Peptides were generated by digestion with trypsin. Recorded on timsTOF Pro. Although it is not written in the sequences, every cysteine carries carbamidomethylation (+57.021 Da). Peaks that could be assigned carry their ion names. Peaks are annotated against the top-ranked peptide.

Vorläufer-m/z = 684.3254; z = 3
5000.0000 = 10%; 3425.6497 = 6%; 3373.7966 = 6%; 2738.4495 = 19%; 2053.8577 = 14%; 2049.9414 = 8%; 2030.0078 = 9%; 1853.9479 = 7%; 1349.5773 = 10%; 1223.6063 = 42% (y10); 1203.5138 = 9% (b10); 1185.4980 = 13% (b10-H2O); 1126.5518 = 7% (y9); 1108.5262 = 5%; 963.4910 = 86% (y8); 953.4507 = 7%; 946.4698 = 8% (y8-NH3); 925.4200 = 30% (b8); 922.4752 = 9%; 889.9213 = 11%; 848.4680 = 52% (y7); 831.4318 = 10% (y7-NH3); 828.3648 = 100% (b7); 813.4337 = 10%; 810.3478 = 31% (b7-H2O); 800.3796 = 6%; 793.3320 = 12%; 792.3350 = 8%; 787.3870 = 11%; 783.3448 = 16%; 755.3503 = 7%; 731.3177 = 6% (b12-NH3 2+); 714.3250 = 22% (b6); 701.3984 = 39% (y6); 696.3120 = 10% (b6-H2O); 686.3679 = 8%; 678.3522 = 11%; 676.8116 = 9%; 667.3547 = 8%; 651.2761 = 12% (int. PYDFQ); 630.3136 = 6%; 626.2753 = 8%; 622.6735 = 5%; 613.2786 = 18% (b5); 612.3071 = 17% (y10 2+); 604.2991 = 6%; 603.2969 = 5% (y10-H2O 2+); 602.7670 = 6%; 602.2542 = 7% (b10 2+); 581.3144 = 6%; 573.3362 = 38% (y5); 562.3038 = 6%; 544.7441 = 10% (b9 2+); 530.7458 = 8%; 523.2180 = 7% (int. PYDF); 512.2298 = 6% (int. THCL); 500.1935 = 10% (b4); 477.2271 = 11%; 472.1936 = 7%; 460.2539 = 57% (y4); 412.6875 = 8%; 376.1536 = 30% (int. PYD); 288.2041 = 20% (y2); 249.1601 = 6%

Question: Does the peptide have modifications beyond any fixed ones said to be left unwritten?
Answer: No, none.

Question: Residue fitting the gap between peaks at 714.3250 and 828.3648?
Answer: With a residue mass of 114.0429, asparagine (N) matches the gap of 114.0398.

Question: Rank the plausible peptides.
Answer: TTHCLTNPYDFQIGDLR
Posterior probability: 0.99

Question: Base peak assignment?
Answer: m/z 828.3648 is identified as b7, representing the first 7 residues (TTHCLTN), charge 1+.

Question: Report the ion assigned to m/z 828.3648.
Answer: m/z 828.3648: b7, the first 7 residues (TTHCLTN), charge 1+.